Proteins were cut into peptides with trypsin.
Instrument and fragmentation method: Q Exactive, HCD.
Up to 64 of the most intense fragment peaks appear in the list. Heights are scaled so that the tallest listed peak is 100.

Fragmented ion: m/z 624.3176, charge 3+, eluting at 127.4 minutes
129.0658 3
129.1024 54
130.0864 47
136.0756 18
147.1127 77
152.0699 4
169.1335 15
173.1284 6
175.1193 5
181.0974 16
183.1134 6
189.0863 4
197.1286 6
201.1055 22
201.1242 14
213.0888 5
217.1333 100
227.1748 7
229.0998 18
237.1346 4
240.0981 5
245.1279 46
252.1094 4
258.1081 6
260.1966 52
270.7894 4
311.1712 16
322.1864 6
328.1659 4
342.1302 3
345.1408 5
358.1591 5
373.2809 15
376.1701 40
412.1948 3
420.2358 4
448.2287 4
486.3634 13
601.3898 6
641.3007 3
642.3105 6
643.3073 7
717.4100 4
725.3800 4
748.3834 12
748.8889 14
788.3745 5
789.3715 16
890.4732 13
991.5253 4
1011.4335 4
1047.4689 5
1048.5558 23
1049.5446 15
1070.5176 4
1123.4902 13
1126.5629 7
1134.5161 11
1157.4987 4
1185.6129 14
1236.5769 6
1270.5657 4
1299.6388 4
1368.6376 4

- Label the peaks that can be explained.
  y1 147.1127, y2 260.1966, y3 373.2809, y4 486.3634, y5 601.3898, y8 890.4732, y9 991.5253, y10 1048.5558, y11 1185.6129, y12 1299.6388, y14++ 748.3834, b2 229.0998, b3 376.1701, b7++ 412.1948, b12 1270.5657, y1-H2O 129.1024, y1-NH3 130.0864, b3-H2O 358.1591, a2 201.1055, int. PV-CO 169.1335, int. TS 189.0863, int. PV 197.1286, int. PF-CO 217.1333, int. LL 227.1748, int. PF 245.1279, int. NH 252.1094, int. PVN 311.1712, int. PVNH 448.2287, y14++ iso1 748.8889

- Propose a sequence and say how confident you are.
  MPFPVNHGTSSDDLLLK
Confidence in the match: firm, 99%

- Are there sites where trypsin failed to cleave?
  No.

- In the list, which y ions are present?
  y1, y2, y3, y4, y5, y8, y9, y10, y11, y12 and y14.

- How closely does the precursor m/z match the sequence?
  theoretical_mz=624.3171; error=+0.8 ppm.